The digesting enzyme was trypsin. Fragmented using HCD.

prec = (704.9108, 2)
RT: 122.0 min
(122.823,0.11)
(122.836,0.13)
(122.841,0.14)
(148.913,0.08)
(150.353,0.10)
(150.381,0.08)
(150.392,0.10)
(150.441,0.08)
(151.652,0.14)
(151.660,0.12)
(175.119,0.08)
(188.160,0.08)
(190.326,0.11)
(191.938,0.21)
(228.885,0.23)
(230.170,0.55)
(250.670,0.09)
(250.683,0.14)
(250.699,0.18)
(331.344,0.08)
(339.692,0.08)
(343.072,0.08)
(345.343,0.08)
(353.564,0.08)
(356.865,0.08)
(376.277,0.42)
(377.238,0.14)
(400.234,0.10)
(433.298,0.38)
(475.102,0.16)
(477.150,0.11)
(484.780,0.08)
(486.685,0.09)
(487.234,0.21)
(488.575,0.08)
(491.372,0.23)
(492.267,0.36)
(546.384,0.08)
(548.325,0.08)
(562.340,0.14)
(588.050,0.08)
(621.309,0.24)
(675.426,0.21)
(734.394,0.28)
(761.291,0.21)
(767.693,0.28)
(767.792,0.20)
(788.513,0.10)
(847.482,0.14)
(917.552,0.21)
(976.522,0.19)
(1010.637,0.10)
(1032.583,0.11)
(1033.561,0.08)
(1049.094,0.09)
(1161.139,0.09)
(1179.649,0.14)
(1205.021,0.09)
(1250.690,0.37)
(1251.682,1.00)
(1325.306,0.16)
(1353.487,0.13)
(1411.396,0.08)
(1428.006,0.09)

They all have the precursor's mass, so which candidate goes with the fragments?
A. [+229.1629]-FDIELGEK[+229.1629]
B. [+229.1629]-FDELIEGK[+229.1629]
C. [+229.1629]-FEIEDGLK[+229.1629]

B
For the b and y ions, the match counts are 9 for A, 13 for B and 4 for C.

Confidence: 99%
Peak assignments:
cleaved tag 230.170
y(1) 376.277
y(2) 433.298
b(2) 492.267
b(4) 734.394
b(3) 621.309
y(4) 675.426
y(6) 917.552
b(6) 976.522
b(1) 377.238
b(5) 847.482
y(3) 562.340
y(7) 1032.583
y(5) 788.513